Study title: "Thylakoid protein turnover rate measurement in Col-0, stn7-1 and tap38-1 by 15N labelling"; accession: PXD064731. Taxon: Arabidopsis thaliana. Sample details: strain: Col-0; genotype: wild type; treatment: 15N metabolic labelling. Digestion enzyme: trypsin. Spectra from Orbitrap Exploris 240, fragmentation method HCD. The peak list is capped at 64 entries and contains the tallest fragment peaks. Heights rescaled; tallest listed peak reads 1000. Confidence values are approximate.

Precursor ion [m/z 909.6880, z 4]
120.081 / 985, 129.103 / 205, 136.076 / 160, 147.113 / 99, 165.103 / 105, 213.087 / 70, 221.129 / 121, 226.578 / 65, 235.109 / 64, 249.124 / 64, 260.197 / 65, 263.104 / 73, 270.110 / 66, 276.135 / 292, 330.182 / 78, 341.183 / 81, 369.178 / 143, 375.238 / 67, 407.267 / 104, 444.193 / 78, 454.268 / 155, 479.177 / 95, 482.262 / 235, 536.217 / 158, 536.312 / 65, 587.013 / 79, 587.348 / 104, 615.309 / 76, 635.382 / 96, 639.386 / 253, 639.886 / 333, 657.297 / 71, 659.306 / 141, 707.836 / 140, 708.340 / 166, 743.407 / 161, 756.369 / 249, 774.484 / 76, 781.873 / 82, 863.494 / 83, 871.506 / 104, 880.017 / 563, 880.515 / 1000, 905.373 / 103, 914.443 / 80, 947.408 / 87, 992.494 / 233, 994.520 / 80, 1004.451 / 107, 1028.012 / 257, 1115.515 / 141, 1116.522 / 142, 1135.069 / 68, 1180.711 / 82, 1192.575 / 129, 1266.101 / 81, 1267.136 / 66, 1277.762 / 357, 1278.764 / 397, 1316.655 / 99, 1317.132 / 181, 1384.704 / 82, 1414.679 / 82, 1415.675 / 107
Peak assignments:
  120.08 imm F
  129.10 y1-H2O
  147.11 y1
  260.20 y2
  276.14 b2
  407.27 y3
  479.18 internal-TFDD
  536.22 b4
  536.31 y4
  635.38 y5
  863.49 y7
  905.37 b8
  914.44 y15++
  992.49 y17++
  994.52 y8
  1004.45 b9
  1028.01 y18++
  1135.07 y20++
  1192.58 y21++
  1266.10 y22++
  1384.70 y11
ID: FQMEPNTGVTFDDVAGVDEAKQDFMEVVEFLK, probability 99%
Modified residues: none | Chemical formula: C162H243N37O54S2 | Calculated mass: 3634.6848 Da | Precursor error: +10.5 ppm | Share of listed intensity explained: 33% | Bond coverage: 18 of 31 | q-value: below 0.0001 | Measured neutral mass: 3634.723 Da | Order not fixed by the main ion series: F1-Q2, M3-E4, P5-G8, D13-V14, G16-V17, D18-K21, Q22-F24, E26-V27